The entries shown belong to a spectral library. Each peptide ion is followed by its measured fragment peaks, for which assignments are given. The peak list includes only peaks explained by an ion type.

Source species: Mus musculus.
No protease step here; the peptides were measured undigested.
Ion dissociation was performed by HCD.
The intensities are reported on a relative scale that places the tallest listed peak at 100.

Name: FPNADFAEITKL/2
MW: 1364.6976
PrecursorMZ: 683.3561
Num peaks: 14
120.081 98 imm F
217.134 69 a2
245.129 51 b2
260.197 90 y2
283.141 35 int(PNA)
361.245 52 y3
398.168 43 int(PNAD)
545.237 30 b5
609.823 100 y11++
821.478 27 y7
892.385 27 b8
936.506 27 y8
1007.543 29 y9
1121.586 51 y10
ID confidence: very strong, 99%

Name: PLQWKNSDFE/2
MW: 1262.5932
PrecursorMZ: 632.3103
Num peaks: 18
101.072 22 imm Q
102.055 16 imm E
120.081 73 imm F
148.061 32 y1
159.092 12 imm W
183.149 100 a2
211.144 50 b2
295.129 25 y2
315.181 14 int(WK)
339.203 39 b3
485.244 17 b8++
739.326 18 y6
925.406 28 y7
969.478 14 b8
1035.454 13 y8-H2O
1036.437 17 y8-NH3
1053.464 17 y8
1166.548 9 y9
ID confidence: strong, 90%